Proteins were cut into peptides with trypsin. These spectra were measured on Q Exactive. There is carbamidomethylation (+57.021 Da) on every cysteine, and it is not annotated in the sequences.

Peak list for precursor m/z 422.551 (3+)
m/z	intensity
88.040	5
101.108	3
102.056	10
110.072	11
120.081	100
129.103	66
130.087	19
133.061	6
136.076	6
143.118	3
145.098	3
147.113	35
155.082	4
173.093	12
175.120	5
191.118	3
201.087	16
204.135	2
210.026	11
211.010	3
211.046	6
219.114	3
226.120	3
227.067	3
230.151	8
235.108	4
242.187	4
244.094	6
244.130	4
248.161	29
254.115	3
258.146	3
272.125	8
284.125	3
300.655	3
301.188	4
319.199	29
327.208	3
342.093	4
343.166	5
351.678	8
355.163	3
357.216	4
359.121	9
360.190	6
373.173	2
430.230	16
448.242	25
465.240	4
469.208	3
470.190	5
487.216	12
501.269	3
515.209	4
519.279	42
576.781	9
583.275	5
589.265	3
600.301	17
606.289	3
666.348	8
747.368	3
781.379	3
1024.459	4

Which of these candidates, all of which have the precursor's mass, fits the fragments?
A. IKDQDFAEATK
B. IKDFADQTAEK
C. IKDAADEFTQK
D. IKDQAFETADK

Option A: IKDQDFAEATK.

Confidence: 99%
Labelled peaks:
147.113,y1
248.161,y2
319.199,y3
448.242,y4
519.279,y5
666.348,y6
781.379,y7
1024.459,y9
576.781,y10++
242.187,b2
357.216,b3
600.301,b5
300.655,b5++
747.368,b6
129.103,y1-H2O
130.087,y1-NH3
230.151,y2-H2O
301.188,y3-H2O
430.230,y4-H2O
501.269,y5-H2O
583.275,b5-NH3
145.098,int(AT-CO)
155.082,int(AT-H2O)
173.093,int(AT)
191.118,int(FA-CO)
201.087,int(AE)
219.114,int(FA)
244.094,int(DQ)
244.130,int(KD)
254.115,int(AEA-H2O)
272.125,int(AEA)
359.121,int(DQD)
373.173,int(AEAT)
487.216,int(KDQD)
88.040,Imm-D
101.108,Imm-K
102.056,Imm-E
120.081,Imm-F